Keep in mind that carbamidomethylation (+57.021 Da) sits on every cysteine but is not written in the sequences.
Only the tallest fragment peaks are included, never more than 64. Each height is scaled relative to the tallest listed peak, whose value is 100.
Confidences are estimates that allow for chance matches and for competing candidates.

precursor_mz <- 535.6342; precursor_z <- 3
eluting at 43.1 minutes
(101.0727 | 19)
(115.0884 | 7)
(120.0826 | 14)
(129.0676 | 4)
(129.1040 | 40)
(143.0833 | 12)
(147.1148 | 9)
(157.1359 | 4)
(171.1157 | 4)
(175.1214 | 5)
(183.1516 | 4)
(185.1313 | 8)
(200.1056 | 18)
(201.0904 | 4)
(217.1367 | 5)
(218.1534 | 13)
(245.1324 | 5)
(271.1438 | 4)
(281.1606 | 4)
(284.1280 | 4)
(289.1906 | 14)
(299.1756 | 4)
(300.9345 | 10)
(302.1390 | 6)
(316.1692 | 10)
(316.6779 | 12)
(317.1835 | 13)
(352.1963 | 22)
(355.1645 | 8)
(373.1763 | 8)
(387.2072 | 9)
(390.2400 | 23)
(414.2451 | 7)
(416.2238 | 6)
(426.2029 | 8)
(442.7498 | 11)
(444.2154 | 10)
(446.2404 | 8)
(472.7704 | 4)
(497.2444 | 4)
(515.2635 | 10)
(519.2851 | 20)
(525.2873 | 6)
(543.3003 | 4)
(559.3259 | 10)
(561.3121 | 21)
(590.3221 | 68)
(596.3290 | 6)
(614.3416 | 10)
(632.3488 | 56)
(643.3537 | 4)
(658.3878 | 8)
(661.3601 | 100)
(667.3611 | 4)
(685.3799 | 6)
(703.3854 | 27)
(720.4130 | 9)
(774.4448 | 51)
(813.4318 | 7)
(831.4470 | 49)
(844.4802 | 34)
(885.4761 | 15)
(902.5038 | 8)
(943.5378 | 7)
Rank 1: KSTPFAAQLAAETAAK
P(correct): 99%
Modifications: none
Chemical formula: C71H117N19O23
Calculated mass: 1603.8570 Da
Precursor mass error: +14.8 ppm
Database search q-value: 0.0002
Protein: Small ribosomal subunit protein uS11 (rpsK, A0AAW9K0P6)
Organism: Carnobacterium maltaromaticum
Measured neutral mass: 1603.881 Da
Order not shown by the fragments: K1-T3
Ions assigned:
y7 661.3601
y6 590.3221
b6 632.3488
y8 774.4448
b8 831.4470
y1-H2O 129.1040
b7 703.3854
y4 390.2400
b7(2+) 352.1963
b5 561.3121
y5 519.2851
Imm-Q 101.0727
int AQ 200.1056
y9-NH3 885.4761
Imm-F 120.0826
y3 289.1906
y2 218.1534
b3 317.1835
b6(2+) 316.6779
int AA 143.0833
y9-H2O(2+) 442.7498
int PFA 316.1692
b6-H2O 614.3416
int PFAA 387.2072
y1 147.1148
y9 902.5038
int LA 185.1313
int AAET 373.1763
b8-H2O 813.4318
int AA-CO 115.0884
b8(2+) 416.2238
b7-H2O 685.3799
y12(2+) 596.3290
int AET 302.1390
int PF-CO 217.1367
int PF 245.1324
int AE 201.0904
int AAQ 271.1438
b5-H2O 543.3003
int LA-CO 157.1359
b5(2+) 281.1606
b9(2+) 472.7704
y7-H2O 643.3537
int AET-H2O 284.1280
b3-H2O 299.1756

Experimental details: Protease: trypsin. Fragmentation was carried out by HCD, with Q Exactive HF-X as the instrument.